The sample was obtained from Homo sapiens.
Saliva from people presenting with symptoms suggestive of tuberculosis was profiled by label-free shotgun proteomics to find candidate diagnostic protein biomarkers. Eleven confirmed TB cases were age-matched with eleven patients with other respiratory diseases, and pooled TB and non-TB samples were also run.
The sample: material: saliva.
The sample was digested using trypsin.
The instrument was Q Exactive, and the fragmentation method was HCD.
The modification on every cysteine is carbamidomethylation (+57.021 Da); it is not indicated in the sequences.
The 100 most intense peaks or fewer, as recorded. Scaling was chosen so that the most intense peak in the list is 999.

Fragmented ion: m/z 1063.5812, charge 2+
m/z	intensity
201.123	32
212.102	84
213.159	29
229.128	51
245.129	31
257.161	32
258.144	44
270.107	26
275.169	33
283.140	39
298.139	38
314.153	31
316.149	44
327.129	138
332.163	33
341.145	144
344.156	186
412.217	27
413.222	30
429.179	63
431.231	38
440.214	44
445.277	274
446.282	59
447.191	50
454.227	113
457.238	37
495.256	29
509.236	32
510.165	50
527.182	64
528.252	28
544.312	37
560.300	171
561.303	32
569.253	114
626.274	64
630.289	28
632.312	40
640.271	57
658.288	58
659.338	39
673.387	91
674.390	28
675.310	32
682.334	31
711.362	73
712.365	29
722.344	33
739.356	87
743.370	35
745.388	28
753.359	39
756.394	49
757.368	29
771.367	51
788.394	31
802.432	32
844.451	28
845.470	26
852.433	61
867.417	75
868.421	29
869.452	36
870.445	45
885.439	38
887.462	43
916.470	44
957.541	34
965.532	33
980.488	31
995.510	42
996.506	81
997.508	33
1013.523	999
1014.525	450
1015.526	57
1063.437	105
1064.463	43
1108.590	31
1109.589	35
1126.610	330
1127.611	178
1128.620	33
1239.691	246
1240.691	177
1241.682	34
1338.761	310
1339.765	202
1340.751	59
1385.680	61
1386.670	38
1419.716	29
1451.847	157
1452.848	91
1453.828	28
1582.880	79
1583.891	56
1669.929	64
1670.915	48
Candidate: GK[Carbamyl]DLSMIVLLPNEIDGLQK
Est. probability: 90%
Also possible: none in contention
Modifications: carbamylation on K2
Formula: C93H160N24O30S
Monoisotopic mass: 2125.1453 Da
Share of listed intensity explained: 77%
Observed mass: 2125.148 Da
Residues the ladder does not order: G1-K2, G16-L17, Q18-K19
Matched peaks: y2 = 275.169, y4 = 445.277, y5 = 560.300, y6 = 673.387, y7 = 802.432, y8 = 916.470, y9 = 1013.523, y10 = 1126.610, y11 = 1239.691, y12 = 1338.761, y13 = 1451.847, y14 = 1582.880, y15 = 1669.929, b2 = 229.128, b3 = 344.156, b4 = 457.238, b6 = 675.310, b7 = 788.394, b8 = 887.462, y2-H2O = 257.161, y2-NH3 = 258.144, y9-H2O = 995.510, y9-NH3 = 996.506, y10-H2O = 1108.590, y10-NH3 = 1109.589, b2-NH3 = 212.102, b3-NH3 = 327.129, b4-NH3 = 440.214, b6-NH3 = 658.288, b7-NH3 = 771.367, b8-H2O = 869.452, b8-NH3 = 870.445, int(LS) = 201.123, int(IV) = 213.159, int(MI) = 245.129, int(DLS-H2O) = 298.139, int(LSM-H2O) = 314.153, int(DLS) = 316.149, int(LSM) = 332.163, int(PNE) = 341.145, int(SMIV) = 431.231, int(DLSM) = 447.191, int(LPNE) = 454.227, int(PNEID) = 569.253, int(PNEIDG) = 626.274, y4 isotope = 446.282, y5 isotope = 561.303, y6 isotope = 674.390, y9-NH3 isotope = 997.508, y9 isotope = 1014.525, y9 2nd isotope = 1015.526, y10 isotope = 1127.611, y10 2nd isotope = 1128.620, y11 isotope = 1240.691, y12 isotope = 1339.765, y13 isotope = 1452.848, y14 isotope = 1583.891